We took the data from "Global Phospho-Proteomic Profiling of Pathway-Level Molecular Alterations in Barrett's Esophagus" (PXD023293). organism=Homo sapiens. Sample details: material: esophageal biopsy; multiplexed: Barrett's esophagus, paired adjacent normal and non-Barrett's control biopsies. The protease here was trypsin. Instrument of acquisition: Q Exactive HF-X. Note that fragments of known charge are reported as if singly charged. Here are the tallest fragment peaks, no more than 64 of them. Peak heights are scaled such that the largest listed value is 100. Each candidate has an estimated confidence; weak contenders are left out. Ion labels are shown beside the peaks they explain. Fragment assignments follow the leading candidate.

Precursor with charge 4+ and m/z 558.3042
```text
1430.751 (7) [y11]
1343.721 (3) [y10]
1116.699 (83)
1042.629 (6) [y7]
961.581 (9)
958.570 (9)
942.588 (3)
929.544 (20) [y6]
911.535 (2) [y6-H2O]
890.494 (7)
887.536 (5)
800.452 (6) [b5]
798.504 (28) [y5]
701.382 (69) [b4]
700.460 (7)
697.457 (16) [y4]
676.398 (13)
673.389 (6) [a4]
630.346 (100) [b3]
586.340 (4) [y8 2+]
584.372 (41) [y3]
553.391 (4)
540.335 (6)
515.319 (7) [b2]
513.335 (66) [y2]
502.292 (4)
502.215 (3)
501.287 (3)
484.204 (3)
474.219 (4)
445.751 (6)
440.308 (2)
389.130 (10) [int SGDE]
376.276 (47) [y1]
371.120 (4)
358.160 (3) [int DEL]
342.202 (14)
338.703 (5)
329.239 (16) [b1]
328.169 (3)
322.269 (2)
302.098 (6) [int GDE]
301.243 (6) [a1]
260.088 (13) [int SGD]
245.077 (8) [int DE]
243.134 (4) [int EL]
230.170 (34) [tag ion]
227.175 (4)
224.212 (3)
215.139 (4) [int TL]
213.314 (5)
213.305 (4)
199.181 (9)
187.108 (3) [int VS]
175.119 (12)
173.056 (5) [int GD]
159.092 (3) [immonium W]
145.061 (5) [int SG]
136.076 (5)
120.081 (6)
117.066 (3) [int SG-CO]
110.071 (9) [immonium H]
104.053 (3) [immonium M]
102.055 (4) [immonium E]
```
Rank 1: [+229.1629]-VWDAVSGDELMTLAHK[+229.1629] - firm
Monoisotopic mass: 2229.1869 Da; Error: +0.3 ppm; Cleavages seen: 14 of 15; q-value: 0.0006; Taxon: Homo sapiens; Neutral mass: 2229.188 Da; Order taken from the database: G7-D8